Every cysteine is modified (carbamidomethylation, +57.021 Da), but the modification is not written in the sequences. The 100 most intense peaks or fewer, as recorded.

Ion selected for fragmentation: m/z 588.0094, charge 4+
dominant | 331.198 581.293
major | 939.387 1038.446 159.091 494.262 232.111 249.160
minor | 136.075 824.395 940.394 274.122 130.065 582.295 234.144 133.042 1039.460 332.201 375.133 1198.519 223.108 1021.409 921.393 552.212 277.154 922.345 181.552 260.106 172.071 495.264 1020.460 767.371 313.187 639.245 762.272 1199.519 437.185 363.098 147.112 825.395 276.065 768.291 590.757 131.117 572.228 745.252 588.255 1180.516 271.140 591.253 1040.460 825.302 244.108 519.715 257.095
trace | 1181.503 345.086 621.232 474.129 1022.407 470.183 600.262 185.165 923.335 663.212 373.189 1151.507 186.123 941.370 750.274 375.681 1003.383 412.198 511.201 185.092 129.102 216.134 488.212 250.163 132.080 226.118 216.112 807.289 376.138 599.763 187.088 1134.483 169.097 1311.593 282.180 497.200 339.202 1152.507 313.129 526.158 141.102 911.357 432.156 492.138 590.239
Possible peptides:
* YICDSEGNVICVDGWSYPSK, secure
Modified residues: only the fixed ones
Precursor error: -0.2 ppm
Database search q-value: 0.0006
Neutral mass: 2348.008 Da
Stretches of unproven order: Y1-I2, N8-V9, C11-D13
Labelled peaks: y1 at 147.11; y2 at 234.14; y3 at 331.20; y4 at 494.26; y5 at 581.29; y6 at 767.37; y7 at 824.40; y10 at 1198.52; y10++ at 599.76; y11 at 1311.59; b2 at 277.15; b3 at 437.19; b4 at 552.21; b5 at 639.25; b6 at 768.29; b7 at 825.30; b10 at 1151.51; y1-H2O at 129.10; y2-H2O at 216.13; y3-H2O at 313.19; y6-NH3++ at 375.68; y10-H2O at 1180.52; y10-NH3 at 1181.50; y10-H2O++ at 590.76; b5-H2O at 621.23; b6-H2O at 750.27; b7-H2O at 807.29; b10-NH3 at 1134.48; a2 at 249.16; int GN at 172.07; int PS at 185.09; int GW-CO at 216.11; int CV-CO at 232.11; int GW at 244.11; int CV at 260.11; int GNV at 271.14; int IC at 274.12; int CD at 276.07; int CDS-H2O at 345.09; int CDS at 363.10; int VIC at 373.19; int CVD at 375.13; int CVDG at 432.16; int CDSE at 492.14; imm. C(cam) at 133.04; imm. Y at 136.08; imm. W at 159.09; a2 isotope at 250.16; y3 isotope at 332.20; int CVD isotope at 376.14; y4 isotope at 495.26; y5 isotope at 582.30; y10++ isotope at 600.26; y7 isotope at 825.40; b10 isotope at 1152.51; y10 isotope at 1199.52

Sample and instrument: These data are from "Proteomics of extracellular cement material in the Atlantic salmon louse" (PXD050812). Species: Lepeophtheirus salmonis. Sample details: material: cement (egg string material); time: adult female; extract: SDS-PAGE gel band at 100 kDa. The protease used was trypsin. Instrument: Orbitrap Eclipse, HCD.